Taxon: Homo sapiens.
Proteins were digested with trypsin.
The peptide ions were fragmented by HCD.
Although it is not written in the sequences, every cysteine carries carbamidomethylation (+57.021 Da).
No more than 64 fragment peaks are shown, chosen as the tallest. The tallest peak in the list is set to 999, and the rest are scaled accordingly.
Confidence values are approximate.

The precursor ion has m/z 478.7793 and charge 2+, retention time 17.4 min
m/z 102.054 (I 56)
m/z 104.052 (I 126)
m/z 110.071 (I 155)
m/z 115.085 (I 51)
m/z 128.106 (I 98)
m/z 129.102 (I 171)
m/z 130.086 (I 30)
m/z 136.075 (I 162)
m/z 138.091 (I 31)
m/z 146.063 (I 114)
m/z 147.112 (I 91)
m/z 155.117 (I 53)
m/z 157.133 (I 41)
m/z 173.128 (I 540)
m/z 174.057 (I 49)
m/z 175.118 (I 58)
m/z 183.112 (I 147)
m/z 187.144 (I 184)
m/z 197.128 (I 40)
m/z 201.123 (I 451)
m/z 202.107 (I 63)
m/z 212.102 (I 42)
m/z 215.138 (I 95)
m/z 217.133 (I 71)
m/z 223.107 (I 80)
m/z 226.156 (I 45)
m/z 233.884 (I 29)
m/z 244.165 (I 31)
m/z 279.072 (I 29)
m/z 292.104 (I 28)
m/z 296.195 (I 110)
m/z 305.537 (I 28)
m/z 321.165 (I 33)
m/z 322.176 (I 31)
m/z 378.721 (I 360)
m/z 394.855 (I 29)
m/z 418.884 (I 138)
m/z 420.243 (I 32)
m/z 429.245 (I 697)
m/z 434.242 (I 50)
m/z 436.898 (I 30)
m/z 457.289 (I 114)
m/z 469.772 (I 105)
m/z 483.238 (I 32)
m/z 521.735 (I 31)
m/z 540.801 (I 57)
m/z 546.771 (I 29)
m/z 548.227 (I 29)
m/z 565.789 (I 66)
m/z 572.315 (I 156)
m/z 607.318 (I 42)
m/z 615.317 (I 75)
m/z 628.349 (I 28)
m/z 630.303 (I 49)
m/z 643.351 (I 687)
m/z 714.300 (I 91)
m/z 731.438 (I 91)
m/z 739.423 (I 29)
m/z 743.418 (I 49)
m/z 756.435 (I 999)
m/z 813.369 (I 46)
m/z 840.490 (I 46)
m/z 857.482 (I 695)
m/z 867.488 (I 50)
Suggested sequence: VTLADRGPK (0.99)
Modifications: none | Theoretical neutral mass: 955.5451 Da | Precursor error: -1.1 ppm | Intensity explained: 70% | Cleavages seen: 7 of 8 | Protein match: Junctional sarcoplasmic reticulum protein 1 (JSRP1, Q96MG2) | Position in protein: 228-236 | Taxon: Homo sapiens | Neutral mass: 955.544 Da
Assigned peaks: y1-18 at 129.102, y1-17 at 130.086, y1 at 147.112, a2 at 173.128, b2-18 at 183.112, TL-28 internal at 187.144, TL-18 internal at 197.128, b2 at 201.123, TL internal at 215.138, y2-18 at 226.156, y2 at 244.165, b3-18 at 296.195, y6(2+) at 322.176, y7(2+) at 378.721, y8-18(2+) at 420.243, y8(2+) at 429.245, y4 at 457.289, p-18(2+) at 469.772, y5 at 572.315, y6 at 643.351, y7 at 756.435, y8 at 857.482